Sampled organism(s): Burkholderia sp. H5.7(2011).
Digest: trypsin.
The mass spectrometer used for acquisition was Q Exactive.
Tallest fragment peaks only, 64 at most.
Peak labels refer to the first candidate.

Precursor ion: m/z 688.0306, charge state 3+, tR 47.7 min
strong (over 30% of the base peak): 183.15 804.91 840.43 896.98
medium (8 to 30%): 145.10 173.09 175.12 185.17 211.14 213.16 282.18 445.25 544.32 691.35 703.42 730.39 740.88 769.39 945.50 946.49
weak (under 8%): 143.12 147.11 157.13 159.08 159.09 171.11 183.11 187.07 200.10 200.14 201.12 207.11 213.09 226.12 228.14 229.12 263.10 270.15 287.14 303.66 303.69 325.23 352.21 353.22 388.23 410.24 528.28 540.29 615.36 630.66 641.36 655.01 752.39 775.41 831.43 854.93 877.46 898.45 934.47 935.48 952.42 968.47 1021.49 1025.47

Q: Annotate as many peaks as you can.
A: {"y1 +R": 175.12, "y6": 703.42, "y6²⁺": 352.21, "y11²⁺": 691.35, "y12²⁺ +V": 740.88, "y13²⁺ +G": 769.39, "y14²⁺ +A": 804.91, "y15²⁺ +A": 840.43, "y16²⁺ +L": 896.98, "y17²⁺ +P": 945.50, "b2 +TA": 173.09, "b3 +P": 270.15, "y15-H2O²⁺": 831.43, "b18-H2O²⁺": 935.48, "a2": 145.10, "SA internal": 159.08, "LS-H2O internal": 183.11, "PL-CO internal": 183.15, "AAG internal": 200.10, "LS internal": 201.12, "PL internal": 211.14, "AGV internal": 228.14, "DL internal": 229.12, "APL internal": 282.18, "APLA internal": 353.22, "PLAAG internal": 410.24, "immonium W": 159.09}

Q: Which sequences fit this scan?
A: TAPLAAGVWTFEDLSATRR (very strong)

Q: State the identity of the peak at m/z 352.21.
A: The signal at m/z 352.21 corresponds to y6²⁺, namely the last 6 residues (LSATRR), charge 2+.

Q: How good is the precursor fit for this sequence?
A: Error +2.7 ppm vs. calculated m/z 688.0287.

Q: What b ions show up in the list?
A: b2 and b3.